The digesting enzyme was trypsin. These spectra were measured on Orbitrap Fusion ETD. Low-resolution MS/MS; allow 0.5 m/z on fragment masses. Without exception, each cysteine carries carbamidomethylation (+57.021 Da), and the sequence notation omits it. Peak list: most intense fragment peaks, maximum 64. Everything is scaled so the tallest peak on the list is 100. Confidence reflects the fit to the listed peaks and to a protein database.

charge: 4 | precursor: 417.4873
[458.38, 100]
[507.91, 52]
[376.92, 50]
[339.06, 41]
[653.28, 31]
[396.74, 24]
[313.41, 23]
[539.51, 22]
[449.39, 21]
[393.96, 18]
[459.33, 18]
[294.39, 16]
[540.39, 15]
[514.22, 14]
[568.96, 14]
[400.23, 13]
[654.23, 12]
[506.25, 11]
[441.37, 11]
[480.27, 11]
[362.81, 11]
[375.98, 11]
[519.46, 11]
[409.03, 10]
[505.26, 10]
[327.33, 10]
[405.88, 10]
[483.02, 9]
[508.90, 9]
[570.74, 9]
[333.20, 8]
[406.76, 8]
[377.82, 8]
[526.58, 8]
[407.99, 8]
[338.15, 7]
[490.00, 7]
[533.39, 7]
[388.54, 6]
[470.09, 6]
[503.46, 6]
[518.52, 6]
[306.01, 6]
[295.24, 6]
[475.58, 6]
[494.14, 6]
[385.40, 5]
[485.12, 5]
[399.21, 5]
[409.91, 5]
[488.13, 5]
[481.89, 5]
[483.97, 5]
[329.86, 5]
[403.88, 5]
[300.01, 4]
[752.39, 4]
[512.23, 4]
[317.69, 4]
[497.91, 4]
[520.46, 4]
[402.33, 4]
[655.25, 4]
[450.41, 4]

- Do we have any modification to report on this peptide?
  No.

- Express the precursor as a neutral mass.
  The expression (m/z − 1.00728) × 4 evaluates to 1665.920 Da.

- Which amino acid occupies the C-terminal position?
  Lysine (K).

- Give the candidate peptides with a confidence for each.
  THLPGFVEQAGALKAK
Chance of being right: 99%

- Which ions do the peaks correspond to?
  y(6)(2+) = 294.39; y(8)(2+) = 393.96; y(9)(2+) = 458.38; y(10)(2+) = 507.91; y(10)(3+) = 339.06; b(5) = 506.25; b(6) = 653.28; b(6)(2+) = 327.33; b(7) = 752.39; b(7)(2+) = 376.92; b(9)(2+) = 505.26; b(8)(2+) or y(4)-H2O = 441.37; b(4) or y(9)-H2O(2+) = 449.39; b(6) isotope = 654.23

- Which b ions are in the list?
  b5, b6, b7 and b9.

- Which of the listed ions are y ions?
  y6, y8, y9 and y10.